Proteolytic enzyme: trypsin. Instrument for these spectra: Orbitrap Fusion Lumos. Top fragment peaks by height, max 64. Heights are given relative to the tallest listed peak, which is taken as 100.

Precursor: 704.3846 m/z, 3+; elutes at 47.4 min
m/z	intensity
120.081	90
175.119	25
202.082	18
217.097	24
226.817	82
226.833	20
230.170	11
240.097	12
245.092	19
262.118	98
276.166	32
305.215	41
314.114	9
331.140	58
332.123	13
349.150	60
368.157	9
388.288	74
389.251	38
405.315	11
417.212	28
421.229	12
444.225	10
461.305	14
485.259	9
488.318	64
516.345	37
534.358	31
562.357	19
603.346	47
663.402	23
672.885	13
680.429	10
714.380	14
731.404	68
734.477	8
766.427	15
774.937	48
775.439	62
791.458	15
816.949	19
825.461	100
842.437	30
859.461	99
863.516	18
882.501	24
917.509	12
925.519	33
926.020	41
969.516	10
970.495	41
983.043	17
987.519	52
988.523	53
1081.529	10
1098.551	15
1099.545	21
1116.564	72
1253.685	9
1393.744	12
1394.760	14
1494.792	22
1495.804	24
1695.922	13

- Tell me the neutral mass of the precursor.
  By the relation M = (m/z − 1.00728) × 3, M is 2110.132 Da.

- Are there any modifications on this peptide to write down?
  Yes, modified as follows: a TMTpro tag on K6.

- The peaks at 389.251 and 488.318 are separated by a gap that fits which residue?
  The gap equals 99.067 and corresponds to valine (V), which has a residue mass of 99.068.

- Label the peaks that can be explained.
  175.119 = y1+ +R | 276.166 = y2+ +T | 389.251 = y3+ +I | 488.318 = y4+ +V | 603.346 = y5+ +D | 731.404 = y6+ +Q | 859.461 = y7+ +Q | 987.519 = y8+ +Q | 1116.564 = y9+ +E | 774.937 = y10++ +K(+304.21) | 825.461 = y11++ +T | 925.519 = y13++ +SL | 262.118 = b2+ +FN | 349.150 = b3+ +S | 714.380 = y6-NH3+ | 842.437 = y7-NH3+ | 421.229 = y7-H2O++ | 969.516 = y8-H2O+ | 970.495 = y8-NH3+ | 485.259 = y8-H2O++ | 1098.551 = y9-H2O+ | 1099.545 = y9-NH3+ | 766.427 = y10-NH3++ | 816.949 = y11-NH3++ | 245.092 = b2-NH3+ | 331.140 = b3-H2O+ | 332.123 = b3-NH3+ | 444.225 = b4-H2O+ | 202.082 = NS internal | 516.345 = TK(+304.21)-H2O internal | 534.358 = TK(+304.21) internal | 663.402 = TK(+304.21)E internal | 734.477 = SLTK(+304.21) internal | 791.458 = TK(+304.21)EQ internal | 120.081 = imm. F | 305.215 = intact tag | 775.439 = y10++ isotope | 926.020 = y13++ isotope | 988.523 = y8+ isotope

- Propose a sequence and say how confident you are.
  FNSLTK(+304.21)EQQQDVITR
How sure: 0.99

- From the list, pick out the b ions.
  b2 and b3.

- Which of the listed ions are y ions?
  y1, y2, y3, y4, y5, y6, y7, y8, y9, y10, y11 and y13.

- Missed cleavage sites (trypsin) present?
  The enzyme failed to cut after K6, giving a count of 1.

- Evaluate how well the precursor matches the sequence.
  Calculated m/z: 704.3854; error: -1.1 ppm.